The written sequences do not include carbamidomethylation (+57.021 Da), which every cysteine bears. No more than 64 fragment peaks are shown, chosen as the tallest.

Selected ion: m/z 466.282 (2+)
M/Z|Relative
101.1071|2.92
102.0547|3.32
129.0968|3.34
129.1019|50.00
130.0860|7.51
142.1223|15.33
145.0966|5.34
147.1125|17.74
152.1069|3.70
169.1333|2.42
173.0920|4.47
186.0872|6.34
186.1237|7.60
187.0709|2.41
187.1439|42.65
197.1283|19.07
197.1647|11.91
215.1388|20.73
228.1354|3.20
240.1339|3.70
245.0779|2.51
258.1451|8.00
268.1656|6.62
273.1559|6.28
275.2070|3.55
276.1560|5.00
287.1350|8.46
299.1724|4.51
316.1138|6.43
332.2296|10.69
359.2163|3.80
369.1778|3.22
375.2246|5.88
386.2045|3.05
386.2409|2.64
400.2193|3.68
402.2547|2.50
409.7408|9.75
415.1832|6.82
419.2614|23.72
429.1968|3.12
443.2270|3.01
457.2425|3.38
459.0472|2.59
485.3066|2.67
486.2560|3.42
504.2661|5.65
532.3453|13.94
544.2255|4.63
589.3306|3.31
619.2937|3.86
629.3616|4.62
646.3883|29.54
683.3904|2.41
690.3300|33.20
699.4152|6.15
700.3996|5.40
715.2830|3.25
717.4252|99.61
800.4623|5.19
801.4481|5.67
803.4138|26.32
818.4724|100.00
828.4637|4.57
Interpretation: ITANLSGKK
Reliability: confident, 99%
Theoretical neutral mass: 930.5498 Da
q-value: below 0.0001
Source protein: Lysine--tRNA ligase (lysS, A5FIL3)
Location: 530-538
Organism: Flavobacterium johnsoniae
Assigned peaks:
| m/z | ion |
|---|---|
| 101.1071 | immonium K |
| 129.1019 | y1-H2O |
| 130.0860 | y1-NH3 |
| 145.0966 | TA-CO internal |
| 147.1125 | y1 |
| 173.0920 | TA internal |
| 186.0872 | AN internal |
| 186.1237 | GK internal |
| 187.1439 | a2 |
| 197.1283 | b2-H2O |
| 215.1388 | b2 |
| 228.1354 | NL internal |
| 240.1339 | LSG-H2O internal |
| 258.1451 | LSG internal |
| 268.1656 | b3-H2O |
| 273.1559 | SGK internal |
| 275.2070 | y2 |
| 287.1350 | TAN internal |
| 299.1724 | ANL internal |
| 332.2296 | y3 |
| 359.2163 | y7++ |
| 386.2045 | ANLS internal |
| 386.2409 | LSGK internal |
| 400.2193 | b4 |
| 409.7408 | y8++ |
| 419.2614 | y4 |
| 532.3453 | y5 |
| 629.3616 | y6-NH3 |
| 646.3883 | y6 |
| 699.4152 | y7-H2O |
| 700.3996 | y7-NH3 |
| 717.4252 | y7 |
| 800.4623 | y8-H2O |
| 801.4481 | y8-NH3 |
| 818.4724 | y8 |

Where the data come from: Sample source (organism): Flavobacterium johnsoniae UW101. Conditions of this sample: strain: UW101; extract: SDS-PAGE gel bands, trypsin digest. The sample was digested using trypsin. The data come from Orbitrap Fusion Lumos.